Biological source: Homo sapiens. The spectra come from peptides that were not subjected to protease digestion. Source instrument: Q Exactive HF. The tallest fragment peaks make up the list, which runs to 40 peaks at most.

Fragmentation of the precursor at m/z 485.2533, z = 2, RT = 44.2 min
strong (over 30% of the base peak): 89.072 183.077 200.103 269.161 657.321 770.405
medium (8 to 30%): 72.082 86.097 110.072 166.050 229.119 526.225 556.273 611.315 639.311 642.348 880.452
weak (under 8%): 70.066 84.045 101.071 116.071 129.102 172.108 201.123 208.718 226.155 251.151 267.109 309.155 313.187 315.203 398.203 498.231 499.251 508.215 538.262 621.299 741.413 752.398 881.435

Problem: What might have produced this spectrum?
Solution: AQITGTEHL
Confidence: almost certain
Other contenders: none

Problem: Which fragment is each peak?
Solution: 200.10 b2, 770.41 y7, 657.32 y6, 183.08 b2-NH3, 269.16 y2, 639.31 y6-H2O, 556.27 y5, 880.45 y8-H2O, 86.10 imm L/I, 110.07 imm H, 752.40 y7-H2O, 881.44 y8-NH3, 172.11 a2, 398.20 y3, 499.25 y4, 313.19 b3, 267.11 int(EH), 101.07 imm Q, 251.15 y2-H2O, 84.05 imm E-H2O, 538.26 y5-H2O